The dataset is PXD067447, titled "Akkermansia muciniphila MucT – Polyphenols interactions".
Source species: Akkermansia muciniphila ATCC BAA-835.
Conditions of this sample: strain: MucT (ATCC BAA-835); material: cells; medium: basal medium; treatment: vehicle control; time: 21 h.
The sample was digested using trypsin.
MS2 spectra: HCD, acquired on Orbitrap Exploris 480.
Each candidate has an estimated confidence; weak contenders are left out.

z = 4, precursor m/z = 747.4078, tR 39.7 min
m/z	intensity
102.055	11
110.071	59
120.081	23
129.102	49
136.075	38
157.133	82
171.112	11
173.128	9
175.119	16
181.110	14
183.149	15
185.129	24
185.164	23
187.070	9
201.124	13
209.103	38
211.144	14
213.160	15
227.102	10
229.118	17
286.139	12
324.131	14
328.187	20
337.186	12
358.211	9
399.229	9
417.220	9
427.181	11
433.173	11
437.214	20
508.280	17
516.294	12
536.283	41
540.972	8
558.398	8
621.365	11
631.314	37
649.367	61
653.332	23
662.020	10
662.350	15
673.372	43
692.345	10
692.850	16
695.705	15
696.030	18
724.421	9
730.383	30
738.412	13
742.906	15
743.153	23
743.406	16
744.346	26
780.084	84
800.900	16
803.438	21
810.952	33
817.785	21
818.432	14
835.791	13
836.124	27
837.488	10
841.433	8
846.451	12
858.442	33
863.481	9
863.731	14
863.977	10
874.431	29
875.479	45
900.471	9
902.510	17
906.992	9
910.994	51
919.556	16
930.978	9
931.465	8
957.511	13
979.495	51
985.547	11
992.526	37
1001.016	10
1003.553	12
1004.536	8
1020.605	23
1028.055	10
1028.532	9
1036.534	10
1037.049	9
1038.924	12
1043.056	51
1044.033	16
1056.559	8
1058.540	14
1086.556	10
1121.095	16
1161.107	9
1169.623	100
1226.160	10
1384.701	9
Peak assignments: 102.055 = immonium E | 110.071 = immonium H | 120.081 = immonium F | 136.075 = immonium Y | 173.128 = internal VT-CO | 175.119 = y1+ | 181.110 = a2+ | 183.149 = internal LP-CO | 187.070 = internal AD | 201.124 = internal VT | 209.103 = b2+ | 211.144 = internal LP | 229.118 = internal DL | 324.131 = b3+ | 328.187 = internal DLV | 437.214 = b4+ | 536.283 = b5+ | 540.972 = y14+++ | 649.367 = b6+ | 662.020 = y17+++ | 662.350 = y17+++ isotope | 673.372 = y12++ | 695.705 = y18+++ | 742.906 = precursor-H2O++++ | 743.153 = precursor-NH3++++ | 743.406 = precursor-NH3++++ isotope | 780.084 = y21+++ | 803.438 = b8+ | 810.952 = y14++ | 817.785 = y22+++ | 841.433 = b16-NH3++ | 875.479 = y15++ | 900.471 = b17++ | 902.510 = b9+ | 910.994 = y16++ | 985.547 = b10-H2O+ | 992.526 = y17++ | 1003.553 = b10+ | 1043.056 = y18++ | 1121.095 = y20++ | 1161.107 = y21-NH3++ | 1169.623 = y21++ | 1226.160 = y22++
Call: HADLVLPGVTYAEKFGTMINVTGRIQR (firm)
Chemical formula: C133H216N38O38S; Monoisotopic mass: 2985.5858 Da; Mass error: +5.4 ppm; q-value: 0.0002; Protein: Ferredoxin (Amuc_1611, B2ULY7); Taxon: Akkermansia muciniphila
Likely co-fragmented peptide: LVSIISELPEAEVQVDVNQR, 3+, precursor 746.74. Ions: 213.160 = b2+ | 417.220 = y3+ | 631.314 = y5+ | 730.383 = y6+ | 858.442 = y7+ | 957.511 = y8+ | 1086.556 = y9+